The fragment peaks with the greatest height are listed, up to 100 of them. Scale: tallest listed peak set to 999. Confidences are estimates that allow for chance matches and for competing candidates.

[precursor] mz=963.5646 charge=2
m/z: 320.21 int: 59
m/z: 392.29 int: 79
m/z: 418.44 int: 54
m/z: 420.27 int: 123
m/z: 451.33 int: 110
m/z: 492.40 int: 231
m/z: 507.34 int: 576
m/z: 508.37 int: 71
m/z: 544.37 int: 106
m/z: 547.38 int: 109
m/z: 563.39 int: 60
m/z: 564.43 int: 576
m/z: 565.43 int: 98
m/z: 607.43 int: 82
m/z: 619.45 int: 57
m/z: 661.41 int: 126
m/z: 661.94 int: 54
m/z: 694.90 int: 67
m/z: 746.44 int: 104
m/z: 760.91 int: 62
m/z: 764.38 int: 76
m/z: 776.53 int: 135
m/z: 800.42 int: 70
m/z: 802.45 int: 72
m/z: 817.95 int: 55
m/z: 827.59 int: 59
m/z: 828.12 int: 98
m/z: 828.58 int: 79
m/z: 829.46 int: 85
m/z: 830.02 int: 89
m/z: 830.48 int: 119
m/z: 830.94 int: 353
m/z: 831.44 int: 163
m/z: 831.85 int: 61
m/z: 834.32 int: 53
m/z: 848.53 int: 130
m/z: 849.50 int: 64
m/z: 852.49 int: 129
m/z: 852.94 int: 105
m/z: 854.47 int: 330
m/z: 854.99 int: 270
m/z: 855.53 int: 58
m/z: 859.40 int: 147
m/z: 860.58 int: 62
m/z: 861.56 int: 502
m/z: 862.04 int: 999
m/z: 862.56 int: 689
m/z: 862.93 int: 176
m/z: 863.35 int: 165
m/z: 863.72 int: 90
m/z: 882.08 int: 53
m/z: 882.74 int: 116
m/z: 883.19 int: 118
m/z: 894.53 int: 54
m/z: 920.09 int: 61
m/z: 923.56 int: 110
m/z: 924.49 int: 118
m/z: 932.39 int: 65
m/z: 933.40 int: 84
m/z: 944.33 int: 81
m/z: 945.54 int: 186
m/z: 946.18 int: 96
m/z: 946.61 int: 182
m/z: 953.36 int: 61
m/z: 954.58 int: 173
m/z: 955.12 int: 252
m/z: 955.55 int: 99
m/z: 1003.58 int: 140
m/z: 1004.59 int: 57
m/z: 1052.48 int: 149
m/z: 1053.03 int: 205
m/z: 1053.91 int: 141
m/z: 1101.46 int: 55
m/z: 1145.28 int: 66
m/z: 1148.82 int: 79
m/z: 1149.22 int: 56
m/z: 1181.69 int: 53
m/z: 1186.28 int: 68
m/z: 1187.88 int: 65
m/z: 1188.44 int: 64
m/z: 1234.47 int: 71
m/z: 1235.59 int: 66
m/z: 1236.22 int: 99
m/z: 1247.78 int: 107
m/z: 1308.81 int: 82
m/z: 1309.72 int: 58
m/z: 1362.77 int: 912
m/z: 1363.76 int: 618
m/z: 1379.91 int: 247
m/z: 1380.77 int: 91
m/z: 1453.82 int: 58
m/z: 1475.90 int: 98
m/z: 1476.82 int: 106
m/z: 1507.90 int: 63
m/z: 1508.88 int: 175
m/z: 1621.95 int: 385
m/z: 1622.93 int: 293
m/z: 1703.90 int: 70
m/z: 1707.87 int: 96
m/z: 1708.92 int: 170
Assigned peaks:
418.44  b1
451.33  y1
547.38  b2
564.43  y2
565.43  y2 iso1
661.41  y3-H2O
746.44  b4
829.46  b5-H2O
830.48  b5-NH3
923.56  y5
954.58  prec-H2O^2
1003.58  b6
1004.59  b6 iso1
1247.78  b8
1308.81  y8
1309.72  y8 iso1
1362.77  b9
1363.76  b9 iso1
1379.91  y9
1380.77  y9 iso1
1475.90  b10
1476.82  b10 iso1
1508.88  y10
Call: [iTRAQ8plex]-LEAQTRPFDLK[iTRAQ8plex]
How sure: firm, 99%
Modifications: an iTRAQ 8-plex tag on the N-terminus and an iTRAQ 8-plex tag on K11
Share of listed intensity explained: 29%
Backbone bonds with an ion: 8 of 10
Protein: Myosin-7 (Myh7, P02564)
Protein positions: 24-34
Order not fixed by the main ion series: T5-R6, P7-F8

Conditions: The sample comes from Rattus norvegicus. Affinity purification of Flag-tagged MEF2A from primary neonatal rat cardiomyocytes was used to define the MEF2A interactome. Peptides were generated by digestion with trypsin. Mass spectrometer: Orbitrap Fusion. Fragmentation method: CID. MS2 resolution: low (0.5 m/z tolerance).